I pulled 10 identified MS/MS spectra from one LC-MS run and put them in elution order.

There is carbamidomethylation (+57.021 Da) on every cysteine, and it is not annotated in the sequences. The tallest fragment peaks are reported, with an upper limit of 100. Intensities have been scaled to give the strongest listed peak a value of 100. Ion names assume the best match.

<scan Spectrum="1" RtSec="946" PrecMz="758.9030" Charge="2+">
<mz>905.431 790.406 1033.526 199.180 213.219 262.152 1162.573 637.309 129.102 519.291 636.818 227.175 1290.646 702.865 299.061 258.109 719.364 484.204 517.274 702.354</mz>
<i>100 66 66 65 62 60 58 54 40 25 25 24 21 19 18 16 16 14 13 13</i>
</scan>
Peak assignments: {"a(2)": 199.180, "b(2)": 227.175, "internal-QE": 258.109, "y(2)": 262.152, "y(9)^2": 517.274, "y(4)": 519.291, "y(11)-H2O^2": 636.818, "y(11)-NH3^2": 637.309, "y(12)^2": 702.354, "y(6)": 719.364, "y(7)": 790.406, "y(8)": 905.431, "y(9)": 1033.526, "y(10)": 1162.573, "y(11)": 1290.646}
Assignment: LLQEKDAAEKESR
Est. probability: 0.99
Modifications: none
Calculated monoisotopic mass: 1515.7893 Da
Order taken from the database: A8-E9, K10-E11, S12-R13

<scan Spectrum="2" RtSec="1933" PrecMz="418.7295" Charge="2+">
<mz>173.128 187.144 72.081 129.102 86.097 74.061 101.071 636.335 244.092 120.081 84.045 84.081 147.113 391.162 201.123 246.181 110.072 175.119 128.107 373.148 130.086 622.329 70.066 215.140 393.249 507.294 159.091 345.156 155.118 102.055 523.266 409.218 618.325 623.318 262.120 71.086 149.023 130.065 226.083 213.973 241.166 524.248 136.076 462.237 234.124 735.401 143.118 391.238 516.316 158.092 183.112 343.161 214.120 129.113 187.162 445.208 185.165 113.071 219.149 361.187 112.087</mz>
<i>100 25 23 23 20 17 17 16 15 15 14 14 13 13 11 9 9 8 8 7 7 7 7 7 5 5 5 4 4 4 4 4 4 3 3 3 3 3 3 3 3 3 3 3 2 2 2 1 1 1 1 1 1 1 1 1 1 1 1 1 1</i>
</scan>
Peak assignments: {"imm V": 72.081, "a(1)": 74.061, "imm E-H2O": 84.045, "imm K-NH3": 84.081, "imm E": 102.055, "imm F": 120.081, "y(1)-H2O": 129.102, "y(1)-NH3": 130.086, "y(1)": 147.113, "a(2)": 173.128, "b(2)-H2O": 183.112, "b(2)": 201.123, "internal-EN-H2O": 226.083, "internal-NF-CO": 234.124, "internal-EN": 244.092, "y(2)": 246.181, "internal-NF": 262.120, "internal-VEN": 343.161, "internal-NFV": 361.187, "internal-ENF-H2O": 373.148, "internal-ENF": 391.162, "y(3)": 393.249, "y(4)": 507.294, "y(5)-H2O": 618.325, "y(5)": 636.335, "y(6)": 735.401}
Assignment: TVENFVK
Est. probability: 0.99
Modifications: none
Calculated monoisotopic mass: 835.4440 Da
Species: Dreissena polymorpha
Order taken from the database: none

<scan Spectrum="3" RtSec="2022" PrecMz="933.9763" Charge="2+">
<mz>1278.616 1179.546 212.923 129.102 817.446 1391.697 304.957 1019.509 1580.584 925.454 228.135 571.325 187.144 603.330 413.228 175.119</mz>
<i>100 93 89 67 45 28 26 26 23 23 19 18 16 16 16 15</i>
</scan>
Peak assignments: {"a(2)": 129.102, "y(1)": 175.119, "b(3)": 228.135, "b(6)-H2O": 571.325, "precursor-NH3^2": 925.454, "y(8)": 1019.509, "y(9)": 1179.546, "y(10)": 1278.616, "y(11)": 1391.697}
Assignment: VGAFTIVCSDKKEQER
Est. probability: 0.90
Modifications: only the fixed ones
Calculated monoisotopic mass: 1865.9305 Da
Species: Dreissena polymorpha
Order taken from the database: V1-A3, F4-T5, S9-E15

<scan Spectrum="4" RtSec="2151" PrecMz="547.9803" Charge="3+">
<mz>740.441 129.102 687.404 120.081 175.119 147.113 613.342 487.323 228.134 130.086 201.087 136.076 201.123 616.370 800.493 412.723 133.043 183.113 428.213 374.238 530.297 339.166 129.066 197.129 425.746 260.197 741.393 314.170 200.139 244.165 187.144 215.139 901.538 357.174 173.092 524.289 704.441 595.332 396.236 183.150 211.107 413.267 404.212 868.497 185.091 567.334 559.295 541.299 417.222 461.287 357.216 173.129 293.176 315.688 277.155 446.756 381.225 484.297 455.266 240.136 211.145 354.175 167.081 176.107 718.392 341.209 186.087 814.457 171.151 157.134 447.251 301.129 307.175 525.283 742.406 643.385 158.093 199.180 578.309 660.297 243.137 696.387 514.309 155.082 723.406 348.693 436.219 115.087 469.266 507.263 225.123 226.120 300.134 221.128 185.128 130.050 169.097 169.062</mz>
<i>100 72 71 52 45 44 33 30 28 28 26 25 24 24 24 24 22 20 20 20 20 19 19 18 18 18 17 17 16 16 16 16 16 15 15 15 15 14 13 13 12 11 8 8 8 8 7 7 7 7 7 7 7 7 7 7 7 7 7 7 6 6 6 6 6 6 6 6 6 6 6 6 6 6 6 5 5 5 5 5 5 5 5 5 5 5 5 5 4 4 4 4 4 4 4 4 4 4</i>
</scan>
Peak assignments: {"y(1)-H2O": 129.102, "y(1)-NH3": 130.086, "y(1)": 147.113, "y(4)^2": 244.165, "y(2)": 260.197, "b(5)^2": 307.175, "internal-LAE": 314.170, "internal-ELN-H2O": 339.166, "internal-ELN": 357.174, "y(3)-NH3": 357.216, "y(3)": 374.238, "b(3)-NH3": 396.236, "b(7)-H2O^2": 412.723, "internal-AELN": 428.213, "b(8)-H2O^2": 469.266, "b(4)": 484.297, "y(4)": 487.323, "b(10)^2": 578.309, "b(5)-H2O": 595.332, "b(5)": 613.342, "y(5)": 616.370, "y(6)": 687.404, "b(6)": 741.393, "y(7)": 800.493, "y(8)": 901.538}
Assignment: RKQAEQTLAELNIK
Est. probability: 0.99
Modifications: none
Calculated monoisotopic mass: 1640.9210 Da
Order taken from the database: R1-A4

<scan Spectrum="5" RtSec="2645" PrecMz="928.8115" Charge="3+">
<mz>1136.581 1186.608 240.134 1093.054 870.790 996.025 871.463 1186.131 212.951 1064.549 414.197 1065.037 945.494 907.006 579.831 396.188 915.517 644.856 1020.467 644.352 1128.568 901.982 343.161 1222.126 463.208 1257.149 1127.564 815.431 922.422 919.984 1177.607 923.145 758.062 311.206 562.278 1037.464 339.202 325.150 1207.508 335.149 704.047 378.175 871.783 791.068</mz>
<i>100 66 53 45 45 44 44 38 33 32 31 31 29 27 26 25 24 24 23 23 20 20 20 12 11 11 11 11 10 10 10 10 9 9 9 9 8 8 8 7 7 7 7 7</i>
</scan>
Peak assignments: {"internal-PAA": 240.134, "b(4)-H2O": 325.150, "internal-PAAV": 339.202, "b(4)": 343.161, "b(5)-H2O": 396.188, "b(5)": 414.197, "y(10)^2": 579.831, "y(11)^2": 644.352, "y(11)^2+i": 644.856, "y(25)^3": 870.790, "y(16)^2": 901.982, "y(8)": 915.517, "precursor-NH3^3": 923.145, "y(17)^2": 945.494, "y(18)^2": 996.025, "y(19)^2": 1064.549, "y(20)^2": 1093.054, "y(21)-H2O^2": 1127.564, "y(21)^2": 1136.581, "y(22)-NH3^2": 1177.607, "y(22)^2": 1186.131, "y(24)^2": 1257.149}
Assignment: SSPAAVSGHTSSLTVDESRPSTTIQIR
Est. probability: 0.90
Modifications: none
Calculated monoisotopic mass: 2783.4050 Da
Species: Dreissena polymorpha
Order taken from the database: S12-D16, S18-R19, P20-R27

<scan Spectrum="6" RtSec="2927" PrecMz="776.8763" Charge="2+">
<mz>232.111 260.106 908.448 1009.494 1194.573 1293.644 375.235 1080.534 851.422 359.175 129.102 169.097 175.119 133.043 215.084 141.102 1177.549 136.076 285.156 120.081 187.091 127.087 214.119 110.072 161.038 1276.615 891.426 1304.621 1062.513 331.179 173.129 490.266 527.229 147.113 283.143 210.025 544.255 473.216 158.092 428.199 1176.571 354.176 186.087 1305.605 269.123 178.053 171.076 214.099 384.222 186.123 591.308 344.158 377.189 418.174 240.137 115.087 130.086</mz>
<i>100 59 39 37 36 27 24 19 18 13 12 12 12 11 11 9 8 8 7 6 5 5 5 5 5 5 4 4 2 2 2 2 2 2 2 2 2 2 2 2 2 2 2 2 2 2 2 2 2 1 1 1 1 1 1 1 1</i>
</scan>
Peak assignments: {"a(1)": 133.043, "imm Y": 136.076, "y(1)-NH3": 158.092, "y(1)": 175.119, "internal-NA": 186.087, "internal-VN-CO": 186.123, "internal-VN": 214.119, "a(2)": 232.111, "b(2)": 260.106, "internal-VNA": 285.156, "a(3)": 331.179, "internal-NATG": 344.158, "b(3)": 359.175, "y(3)": 375.235, "internal-VVNA": 384.222, "b(4)": 473.216, "y(4)": 490.266, "b(5)-NH3": 527.229, "b(5)": 544.255, "y(5)": 591.308, "y(7)": 851.422, "y(8)-NH3": 891.426, "y(8)": 908.448, "y(9)": 1009.494, "y(10)-H2O": 1062.513, "y(10)": 1080.534, "y(11)-H2O": 1176.571, "y(11)-NH3": 1177.549, "y(11)": 1194.573, "y(12)-NH3": 1276.615, "y(12)": 1293.644}
Assignment: CVVNATGPYTDSIR
Est. probability: 0.99
Modifications: only the fixed ones
Calculated monoisotopic mass: 1551.7351 Da
Species: Dreissena polymorpha
Order taken from the database: C1-V2, P8-Y9, S12-I13

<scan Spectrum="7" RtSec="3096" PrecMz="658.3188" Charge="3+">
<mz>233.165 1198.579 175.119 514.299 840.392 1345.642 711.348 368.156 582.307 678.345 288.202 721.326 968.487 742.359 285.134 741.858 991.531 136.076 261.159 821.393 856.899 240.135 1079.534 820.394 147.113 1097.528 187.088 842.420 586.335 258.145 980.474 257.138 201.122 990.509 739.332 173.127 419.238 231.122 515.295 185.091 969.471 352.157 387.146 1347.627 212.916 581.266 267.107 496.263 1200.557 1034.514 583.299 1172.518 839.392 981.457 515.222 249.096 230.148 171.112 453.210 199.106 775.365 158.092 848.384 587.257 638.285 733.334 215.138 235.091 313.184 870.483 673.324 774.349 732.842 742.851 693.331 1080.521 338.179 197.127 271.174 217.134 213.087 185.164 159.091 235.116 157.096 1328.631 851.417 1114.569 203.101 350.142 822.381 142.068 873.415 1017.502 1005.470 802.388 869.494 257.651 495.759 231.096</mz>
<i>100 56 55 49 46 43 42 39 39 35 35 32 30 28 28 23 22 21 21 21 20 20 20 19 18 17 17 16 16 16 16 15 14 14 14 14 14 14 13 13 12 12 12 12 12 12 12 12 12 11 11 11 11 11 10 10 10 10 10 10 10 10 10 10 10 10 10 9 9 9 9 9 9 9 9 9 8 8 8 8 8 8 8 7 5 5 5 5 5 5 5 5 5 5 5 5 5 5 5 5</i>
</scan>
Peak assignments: {"imm Y": 136.076, "y(1)-NH3": 158.092, "y(1)": 175.119, "internal-IT-H2O": 197.127, "internal-TE-CO": 203.101, "internal-TE-H2O": 213.087, "internal-IT": 215.138, "internal-EK-CO": 230.148, "internal-TE": 231.096, "a(2)": 233.165, "internal-EK-H2O": 240.135, "internal-EH-H2O": 249.096, "internal-HF-CO": 257.138, "internal-EK": 258.145, "b(2)": 261.159, "internal-EH": 267.107, "y(2)-NH3": 271.174, "internal-HF": 285.134, "y(2)": 288.202, "internal-TEH-H2O": 350.142, "internal-TEH": 368.156, "y(3)": 419.238, "internal-TEHF": 515.222, "y(4)": 582.307, "y(10)^2": 673.324, "y(5)-H2O": 693.331, "y(5)": 711.348, "y(11)-H2O^2": 732.842, "y(11)-NH3^2": 733.334, "y(11)^2": 741.858, "y(11)^2+i": 742.359, "y(6)-H2O": 822.381, "y(6)": 840.392, "y(13)-NH3^2": 848.384, "y(13)^2": 856.899, "y(7)": 968.487, "b(8)": 1005.470, "y(8)": 1097.528, "y(9)": 1198.579, "y(10)-NH3": 1328.631, "y(10)": 1345.642}
Assignment: FITEHFTEKEEYMIR
Est. probability: 0.99
Modifications: none
Calculated monoisotopic mass: 1971.9400 Da
Species: Dreissena polymorpha
Order taken from the database: F1-I2, T3-E4

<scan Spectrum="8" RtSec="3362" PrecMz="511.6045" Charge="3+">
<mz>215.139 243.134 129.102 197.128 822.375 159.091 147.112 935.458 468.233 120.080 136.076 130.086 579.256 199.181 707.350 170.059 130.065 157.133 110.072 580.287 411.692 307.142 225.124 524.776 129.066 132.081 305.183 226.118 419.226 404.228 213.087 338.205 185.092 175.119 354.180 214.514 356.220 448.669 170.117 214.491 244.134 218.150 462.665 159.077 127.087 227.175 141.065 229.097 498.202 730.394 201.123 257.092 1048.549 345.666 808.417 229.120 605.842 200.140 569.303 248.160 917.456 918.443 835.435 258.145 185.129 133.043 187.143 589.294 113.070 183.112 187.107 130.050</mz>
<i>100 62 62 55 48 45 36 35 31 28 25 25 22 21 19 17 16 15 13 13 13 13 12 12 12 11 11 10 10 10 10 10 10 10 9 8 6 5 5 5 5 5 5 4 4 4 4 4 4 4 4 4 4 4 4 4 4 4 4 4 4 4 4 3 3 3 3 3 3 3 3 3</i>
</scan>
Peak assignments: {"y(1)-H2O": 129.102, "y(1)-NH3": 130.086, "imm C(cam)": 133.043, "internal-GT-H2O": 141.065, "y(1)": 147.112, "internal-GT": 159.077, "internal-LL-CO": 199.181, "internal-LD-CO": 201.123, "a(2)": 215.139, "b(2)-H2O": 225.124, "internal-LL": 227.175, "internal-LD": 229.120, "b(2)": 243.134, "b(2)+i": 244.134, "y(2)": 248.160, "y(3)": 305.183, "b(3)-H2O": 338.205, "y(6)-NH3^2": 345.666, "y(6)^2": 354.180, "b(3)": 356.220, "y(7)^2": 411.692, "y(4)": 419.226, "y(8)^2": 468.233, "y(9)^2": 524.776, "y(5)": 579.256, "y(10)-H2O^2": 580.287, "y(10)^2": 589.294, "y(6)": 707.350, "y(7)": 822.375, "y(8)-H2O": 917.456, "y(8)-NH3": 918.443, "y(8)": 935.458, "y(9)": 1048.549}
Assignment: ELLEILDKCNGTK
Est. probability: 0.99
Modifications: only the fixed ones
Calculated monoisotopic mass: 1531.7916 Da
Species: Dreissena polymorpha
Order taken from the database: E1-L2

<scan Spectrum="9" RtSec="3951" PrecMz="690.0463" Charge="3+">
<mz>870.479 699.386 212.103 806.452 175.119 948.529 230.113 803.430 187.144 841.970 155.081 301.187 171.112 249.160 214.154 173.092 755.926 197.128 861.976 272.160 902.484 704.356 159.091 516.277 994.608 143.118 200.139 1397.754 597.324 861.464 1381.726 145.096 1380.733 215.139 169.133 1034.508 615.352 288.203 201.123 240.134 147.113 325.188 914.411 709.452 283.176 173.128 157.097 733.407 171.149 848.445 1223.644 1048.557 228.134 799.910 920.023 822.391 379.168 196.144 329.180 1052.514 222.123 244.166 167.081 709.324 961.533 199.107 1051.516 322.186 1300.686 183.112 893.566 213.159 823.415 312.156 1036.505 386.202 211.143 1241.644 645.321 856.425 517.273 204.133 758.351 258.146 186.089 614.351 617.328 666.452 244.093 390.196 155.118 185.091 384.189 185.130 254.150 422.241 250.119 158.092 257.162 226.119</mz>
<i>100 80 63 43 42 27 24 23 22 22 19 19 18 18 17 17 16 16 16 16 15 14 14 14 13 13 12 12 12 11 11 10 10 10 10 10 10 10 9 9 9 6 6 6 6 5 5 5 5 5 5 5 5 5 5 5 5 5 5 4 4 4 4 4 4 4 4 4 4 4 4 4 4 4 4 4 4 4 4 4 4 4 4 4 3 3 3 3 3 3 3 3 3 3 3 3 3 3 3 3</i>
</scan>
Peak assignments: {"a(2)": 145.096, "b(2)-H2O": 155.081, "internal-GV": 157.097, "y(1)-NH3": 158.092, "imm W": 159.091, "b(2)": 173.092, "internal-LS-CO": 173.128, "y(1)": 175.119, "internal-LS-H2O": 183.112, "internal-GQ": 186.089, "internal-TL-CO": 187.144, "internal-TL-H2O": 197.128, "internal-PT": 199.107, "internal-LS": 201.123, "internal-LP": 211.143, "b(3)-H2O": 212.103, "internal-TL": 215.139, "internal-VGA": 228.134, "b(3)": 230.113, "a(4)": 301.187, "b(4)": 329.180, "internal-PTGQ": 384.189, "b(5)": 386.202, "y(4)-NH3": 597.324, "y(4)": 614.351, "y(12)^2": 699.386, "y(13)^2": 755.926, "y(14)^2": 806.452, "y(15)^2": 841.970, "y(16)-H2O^2": 861.464, "y(16)-NH3^2": 861.976, "y(16)^2": 870.479, "y(17)^2": 920.023, "y(18)^2": 948.529, "y(12)-NH3": 1380.733, "y(12)-NH3+i": 1381.726, "y(12)": 1397.754}
Assignment: ATGVGATLPTGQLSSIPWRR
Est. probability: 0.99
Modifications: none
Calculated monoisotopic mass: 2067.1225 Da
Species: Dreissena polymorpha
Order taken from the database: A1-T2, P9-I16, P17-R19
Likely co-fragmented peptide: VASLVGLEGGHSIDSSLGTLR (3+), giving b(2) 171.112, b(3) 258.146, y(2) 288.203, y(8) 848.445, y(9) 961.533, y(10) 1048.557

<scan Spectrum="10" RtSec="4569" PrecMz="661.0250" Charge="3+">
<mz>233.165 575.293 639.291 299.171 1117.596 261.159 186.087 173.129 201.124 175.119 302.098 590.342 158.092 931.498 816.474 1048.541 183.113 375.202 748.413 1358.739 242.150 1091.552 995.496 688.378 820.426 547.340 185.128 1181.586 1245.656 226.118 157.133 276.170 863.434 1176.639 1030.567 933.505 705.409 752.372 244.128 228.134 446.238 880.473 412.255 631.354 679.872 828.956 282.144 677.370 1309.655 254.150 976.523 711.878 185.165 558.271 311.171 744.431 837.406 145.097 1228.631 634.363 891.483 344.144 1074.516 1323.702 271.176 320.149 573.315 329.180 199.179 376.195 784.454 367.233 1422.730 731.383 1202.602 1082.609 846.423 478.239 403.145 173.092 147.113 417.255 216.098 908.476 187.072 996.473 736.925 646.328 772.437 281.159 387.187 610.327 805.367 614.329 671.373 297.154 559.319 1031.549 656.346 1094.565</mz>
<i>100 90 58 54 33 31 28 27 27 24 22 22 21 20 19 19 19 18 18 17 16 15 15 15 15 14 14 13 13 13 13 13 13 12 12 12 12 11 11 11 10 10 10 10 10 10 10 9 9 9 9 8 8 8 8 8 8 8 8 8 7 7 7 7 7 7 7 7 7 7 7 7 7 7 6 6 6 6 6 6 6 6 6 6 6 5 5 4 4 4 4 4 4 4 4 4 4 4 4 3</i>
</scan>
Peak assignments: {"y(1)-NH3": 158.092, "y(1)": 175.119, "a(2)": 233.165, "b(2)": 261.159, "internal-LNA": 299.171, "internal-LQS-H2O": 311.171, "y(5)^2": 320.149, "internal-LQS": 329.180, "b(3)": 375.202, "internal-LNAI": 412.255, "b(4)": 446.238, "y(4)-CH4SO": 478.239, "b(5)": 559.319, "y(5)-CH4SO": 575.293, "y(5)": 639.291, "y(11)-H2O^2": 646.328, "y(12)-CH4SO^2": 679.872, "y(6)-CH4SO": 688.378, "y(12)^2": 711.878, "y(6)": 752.372, "y(7)-CH4SO": 816.474, "y(7)-NH3": 863.434, "y(7)": 880.473, "y(8)-CH4SO": 931.498, "y(8)": 995.496, "y(9)-CH4SO": 1030.567, "y(9)": 1094.565, "y(10)-CH4SO": 1117.596, "y(10)": 1181.586, "y(11)-CH4SO": 1245.656, "y(11)": 1309.655, "y(12)-CH4SO": 1358.739, "y(12)": 1422.730}
Assignment: FLNAILQSVDKIPYGM[Oxidation]R
Est. probability: 0.99
Modifications: oxidation on M16
Calculated monoisotopic mass: 1980.0503 Da
Species: Dreissena polymorpha
Order taken from the database: F1-L2, P13-M16

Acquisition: The sample was sourced from Dreissena polymorpha. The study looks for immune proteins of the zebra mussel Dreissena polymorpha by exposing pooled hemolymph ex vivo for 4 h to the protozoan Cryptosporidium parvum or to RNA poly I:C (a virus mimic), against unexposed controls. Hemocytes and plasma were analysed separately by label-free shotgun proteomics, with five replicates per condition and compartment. Hemolymph centrifuged into hemocytes (Tri-reagent extraction) and plasma (acetone precipitation); short SDS-PAGE migration, single band, trypsin digestion; nanoLC C18 90 min gradient, Q Exactive HF data-dependent Top20, spectral counting. Proteolysis was carried out with trypsin. Tandem mass spectra were obtained on Q Exactive HF.